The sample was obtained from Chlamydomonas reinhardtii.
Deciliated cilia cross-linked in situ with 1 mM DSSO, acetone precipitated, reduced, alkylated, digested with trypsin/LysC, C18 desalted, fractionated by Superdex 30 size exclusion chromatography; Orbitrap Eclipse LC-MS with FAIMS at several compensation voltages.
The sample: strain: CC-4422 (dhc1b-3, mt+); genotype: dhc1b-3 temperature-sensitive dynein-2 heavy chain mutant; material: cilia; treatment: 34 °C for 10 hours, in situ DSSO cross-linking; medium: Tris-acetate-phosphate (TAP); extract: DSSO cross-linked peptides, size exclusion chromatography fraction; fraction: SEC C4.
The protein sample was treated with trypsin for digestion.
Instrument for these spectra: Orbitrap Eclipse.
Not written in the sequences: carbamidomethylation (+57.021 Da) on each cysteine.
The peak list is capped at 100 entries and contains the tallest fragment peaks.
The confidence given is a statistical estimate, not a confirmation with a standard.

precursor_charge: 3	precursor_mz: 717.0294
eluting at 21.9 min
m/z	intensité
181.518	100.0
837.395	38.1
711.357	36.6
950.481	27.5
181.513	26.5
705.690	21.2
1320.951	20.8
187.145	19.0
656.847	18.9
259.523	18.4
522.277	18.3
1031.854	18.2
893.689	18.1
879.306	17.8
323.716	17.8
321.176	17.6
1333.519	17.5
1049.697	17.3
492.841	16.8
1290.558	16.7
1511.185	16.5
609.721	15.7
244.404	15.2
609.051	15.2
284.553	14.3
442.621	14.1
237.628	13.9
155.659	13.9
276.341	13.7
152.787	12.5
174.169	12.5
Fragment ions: 321.18 [y3]; 656.85 [b12²⁺]; 711.36 [precursor-NH3³⁺]; 837.40 [y9]; 950.48 [y10]
Call: GSDRDKPTTLQLSGGSIDSSK
Posterior probability: 0.60
Runners-up: something else [0.40]